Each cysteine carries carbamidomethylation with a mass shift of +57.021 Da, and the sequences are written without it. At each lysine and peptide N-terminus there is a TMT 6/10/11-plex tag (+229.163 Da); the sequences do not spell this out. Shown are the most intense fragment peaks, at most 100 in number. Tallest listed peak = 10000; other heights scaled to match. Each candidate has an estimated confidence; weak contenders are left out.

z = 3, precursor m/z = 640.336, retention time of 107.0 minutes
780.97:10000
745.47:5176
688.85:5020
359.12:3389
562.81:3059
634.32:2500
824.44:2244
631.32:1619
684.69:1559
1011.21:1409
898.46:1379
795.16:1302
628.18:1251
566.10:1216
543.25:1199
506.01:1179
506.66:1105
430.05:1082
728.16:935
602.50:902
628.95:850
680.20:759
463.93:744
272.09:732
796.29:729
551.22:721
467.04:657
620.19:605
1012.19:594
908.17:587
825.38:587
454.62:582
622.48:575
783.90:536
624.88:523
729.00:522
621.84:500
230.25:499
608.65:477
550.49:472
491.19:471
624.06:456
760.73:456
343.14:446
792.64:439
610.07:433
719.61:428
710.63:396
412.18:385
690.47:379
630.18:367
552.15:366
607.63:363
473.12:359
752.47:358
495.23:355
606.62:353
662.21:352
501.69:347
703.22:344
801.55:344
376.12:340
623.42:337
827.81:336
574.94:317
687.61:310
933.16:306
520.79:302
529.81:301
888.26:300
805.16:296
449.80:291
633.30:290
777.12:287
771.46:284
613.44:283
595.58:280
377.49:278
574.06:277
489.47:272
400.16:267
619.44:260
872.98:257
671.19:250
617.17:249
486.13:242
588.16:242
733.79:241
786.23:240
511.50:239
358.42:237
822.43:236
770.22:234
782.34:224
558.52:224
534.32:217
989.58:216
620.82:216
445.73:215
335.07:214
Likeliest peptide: IVMGEETCQVIASPR - good
Mods: only the fixed ones
Calculated monoisotopic mass: 1917.9855 Da
Matched intensity: 41%
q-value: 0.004
Organism: Mus musculus
Order not fixed by the main ion series: V2-T7, C8-V10, P14-R15
Assigned peaks:
mz,ion
780.97,b12^2
745.47,b11^2
688.85,b10^2
359.12,y3
634.32,precursor-18^3
824.44,b13^2
566.10,b8-18^2
543.25,y5
430.05,y4
343.14,b1
989.58,b7

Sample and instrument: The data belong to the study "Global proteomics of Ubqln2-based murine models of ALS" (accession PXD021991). Organisms in this study: Homo sapiens and Mus musculus. Digestion protease: trypsin. Fragment ions were generated by CID. MS2 resolution: low (0.5 m/z tolerance).